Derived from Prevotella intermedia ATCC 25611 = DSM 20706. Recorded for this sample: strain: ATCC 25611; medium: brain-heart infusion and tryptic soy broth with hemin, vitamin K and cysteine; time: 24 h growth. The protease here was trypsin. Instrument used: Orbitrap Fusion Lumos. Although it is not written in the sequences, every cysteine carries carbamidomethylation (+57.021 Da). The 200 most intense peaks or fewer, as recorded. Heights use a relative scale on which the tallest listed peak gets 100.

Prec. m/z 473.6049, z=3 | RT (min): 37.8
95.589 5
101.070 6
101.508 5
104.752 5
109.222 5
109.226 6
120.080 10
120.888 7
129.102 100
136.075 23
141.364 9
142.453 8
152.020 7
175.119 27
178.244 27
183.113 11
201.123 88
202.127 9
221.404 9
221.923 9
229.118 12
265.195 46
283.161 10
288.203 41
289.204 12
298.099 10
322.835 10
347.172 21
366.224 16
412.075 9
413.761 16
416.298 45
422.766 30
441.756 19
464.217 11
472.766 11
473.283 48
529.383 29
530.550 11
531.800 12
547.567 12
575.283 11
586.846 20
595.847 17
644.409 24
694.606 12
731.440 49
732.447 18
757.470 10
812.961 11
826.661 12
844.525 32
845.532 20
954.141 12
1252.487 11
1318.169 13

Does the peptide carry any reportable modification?
Yes, specifically dioxidation on W4.

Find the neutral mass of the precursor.
Result 1417.793 Da; calc: (m/z − 1.00728) × 3.

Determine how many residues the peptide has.
11 residues long.

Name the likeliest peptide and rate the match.
DIKW(+31.99)LSDLKLR (fairly high, 90%)

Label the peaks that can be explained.
175.12 -> y1+; 288.20 -> y2+; 416.30 -> y3+; 529.38 -> y4+; 265.20 -> y4++; 644.41 -> y5+; 731.44 -> y6+; 366.22 -> y6++; 844.53 -> y7+; 422.77 -> y7++; 531.80 -> y8++; 595.85 -> y9++; 229.12 -> b2+; 575.28 -> b4+; 413.76 -> y7-H2O++; 586.85 -> y9-H2O++; 201.12 -> a2+; 347.17 -> internal KW(+31.99); 202.13 -> a2+ M+1; 289.20 -> y2+ M+1; 732.45 -> y6+ M+1; 845.53 -> y7+ M+1

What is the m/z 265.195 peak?
The m/z 265.195 peak is y4++, meaning the last 4 residues (LKLR), charge 2+.

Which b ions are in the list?
b2 and b4.